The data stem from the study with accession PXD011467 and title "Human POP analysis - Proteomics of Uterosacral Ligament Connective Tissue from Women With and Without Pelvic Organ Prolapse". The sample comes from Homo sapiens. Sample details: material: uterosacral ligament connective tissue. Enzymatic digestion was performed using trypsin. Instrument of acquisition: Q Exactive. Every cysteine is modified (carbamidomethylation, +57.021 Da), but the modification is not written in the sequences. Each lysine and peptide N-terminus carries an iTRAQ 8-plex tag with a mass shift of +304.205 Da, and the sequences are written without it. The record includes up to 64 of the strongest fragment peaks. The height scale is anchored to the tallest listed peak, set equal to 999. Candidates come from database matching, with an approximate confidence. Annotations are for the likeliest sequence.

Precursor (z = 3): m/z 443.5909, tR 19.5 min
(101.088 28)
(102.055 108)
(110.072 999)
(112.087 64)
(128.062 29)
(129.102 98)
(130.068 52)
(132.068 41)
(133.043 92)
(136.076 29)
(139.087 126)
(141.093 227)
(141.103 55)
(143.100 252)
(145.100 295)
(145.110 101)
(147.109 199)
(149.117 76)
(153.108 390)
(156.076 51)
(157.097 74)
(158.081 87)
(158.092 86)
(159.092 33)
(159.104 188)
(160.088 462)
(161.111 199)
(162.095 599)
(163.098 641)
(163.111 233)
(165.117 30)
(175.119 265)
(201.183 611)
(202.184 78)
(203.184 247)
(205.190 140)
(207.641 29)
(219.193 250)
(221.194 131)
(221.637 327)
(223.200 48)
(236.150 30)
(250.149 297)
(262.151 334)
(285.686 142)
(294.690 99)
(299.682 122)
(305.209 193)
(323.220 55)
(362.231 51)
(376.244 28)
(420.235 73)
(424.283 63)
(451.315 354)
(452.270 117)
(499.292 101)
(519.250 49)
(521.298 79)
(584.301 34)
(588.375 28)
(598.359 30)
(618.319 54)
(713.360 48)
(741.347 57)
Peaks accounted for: 175.119 y1 +R | 262.151 y2 +S | 519.250 y5 +AAD | 618.319 y6 +V | 221.637 b1++ +H | 499.292 b2 +G | 250.149 b2++ | 598.359 b3 +V | 299.682 b3++ | 158.092 y1-NH3 | 110.072 imm H | 112.087 imm R-NH3 | 305.209 cleaved tag
Best candidate: HGVIVAADSR
How sure: secure
Formula: C50[13C]7H97N18[15N]O17
Calculated mass: 1327.7515 Da
Error: -0.5 ppm
Cleavages seen: 7 of 9
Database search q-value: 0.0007
Protein's organism: Homo sapiens
Order taken from the database: A6-D8